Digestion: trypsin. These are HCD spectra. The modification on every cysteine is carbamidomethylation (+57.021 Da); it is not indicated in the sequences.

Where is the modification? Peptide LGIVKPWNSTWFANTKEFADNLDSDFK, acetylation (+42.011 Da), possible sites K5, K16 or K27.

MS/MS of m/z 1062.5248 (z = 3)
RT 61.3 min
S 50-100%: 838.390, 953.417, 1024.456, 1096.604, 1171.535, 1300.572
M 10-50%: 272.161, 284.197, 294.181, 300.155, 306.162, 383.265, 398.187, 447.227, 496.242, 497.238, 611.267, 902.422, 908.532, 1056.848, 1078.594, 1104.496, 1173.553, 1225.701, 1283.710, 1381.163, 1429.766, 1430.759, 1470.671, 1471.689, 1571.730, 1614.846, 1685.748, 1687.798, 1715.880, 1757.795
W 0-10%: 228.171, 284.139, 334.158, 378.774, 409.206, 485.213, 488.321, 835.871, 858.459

The evidence from b10 at 1096.604, y12 at 1470.671 and y13 at 1571.730 fits K16 and not K5. For y9 at 1024.456, y10 at 1171.535 and y11 at 1300.572, K16 gives a match and placement on K27 gives none. LGIVKPWNSTWFANTK(+42.01)EFADNLDSDFK, modified at K16.

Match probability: 90%
What each peak is: internal VK 228.171, internal TK(+42.01) 272.161, internal PW 284.139, b3 284.197, y2 294.181, internal K(+42.01)E 300.155, internal WF-28 306.162, internal WF 334.158, b4 383.265, y3 409.206, internal PWNS 485.213, y4 496.242, y5 611.267, y7 838.390, b15(2+) 858.459, b8 908.532, y8 953.417, y9 1024.456, prec-17(3+) 1056.848, b10-18 1078.594, b10 1096.604, y10 1171.535, y11 1300.572, b12 1429.766, b12 M+1 1430.759, y12 1470.671, y13 1571.730, b14 1614.846, y14 1685.748, b15 1715.880